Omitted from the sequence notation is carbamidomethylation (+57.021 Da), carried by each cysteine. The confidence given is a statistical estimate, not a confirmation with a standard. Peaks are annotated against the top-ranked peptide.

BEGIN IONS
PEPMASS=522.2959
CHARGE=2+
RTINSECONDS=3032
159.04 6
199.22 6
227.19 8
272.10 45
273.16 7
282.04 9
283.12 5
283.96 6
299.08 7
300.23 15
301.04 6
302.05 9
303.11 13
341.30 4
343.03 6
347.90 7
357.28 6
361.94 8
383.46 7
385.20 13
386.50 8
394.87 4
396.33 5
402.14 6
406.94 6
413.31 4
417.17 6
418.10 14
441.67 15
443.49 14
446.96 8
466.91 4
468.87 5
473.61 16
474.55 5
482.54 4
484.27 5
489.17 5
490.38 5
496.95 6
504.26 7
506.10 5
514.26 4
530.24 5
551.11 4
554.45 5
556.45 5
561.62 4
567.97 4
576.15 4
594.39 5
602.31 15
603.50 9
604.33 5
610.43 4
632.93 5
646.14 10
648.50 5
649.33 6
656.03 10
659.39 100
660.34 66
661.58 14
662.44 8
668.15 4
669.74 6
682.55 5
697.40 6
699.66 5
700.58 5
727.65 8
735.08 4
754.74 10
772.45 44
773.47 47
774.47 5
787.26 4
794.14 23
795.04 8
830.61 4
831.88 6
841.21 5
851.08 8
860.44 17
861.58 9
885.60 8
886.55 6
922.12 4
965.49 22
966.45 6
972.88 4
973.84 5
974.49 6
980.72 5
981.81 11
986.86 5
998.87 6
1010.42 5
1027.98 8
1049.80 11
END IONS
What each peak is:
ion	m/z
y3	303.11
y4	402.14
y6	602.31
y7	659.39
y8	772.45
y9	885.60
y9²⁺	443.49
b2	159.04
b3	272.10
b4	385.20
a4	357.28
y9+i	886.55
ID: SALIGEAVGAR [almost certain, 99%]
Modifications: none | Elemental formula: C44H78N14O15 | Monoisotopic mass: 1042.5771 Da | Error: +0.1 ppm | Intensity explained: 28% | Bonds covered: 6 of 10 | Protein's organism: Homo sapiens | Residues the ladder does not order: S1-A2, E6-A7, G9-R11

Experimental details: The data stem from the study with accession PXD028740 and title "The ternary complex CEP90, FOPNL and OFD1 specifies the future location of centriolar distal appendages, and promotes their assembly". The specimen is from Homo sapiens. Sample details: strain: HEK293 Flp-In T-REx; material: centrosome-nucleus complexes; extract: streptavidin pull-down (BioID). The protease here was trypsin. The spectra come from Orbitrap Fusion, and fragmentation was by CID. Fragments were measured at unit resolution, so match them within 0.5 m/z.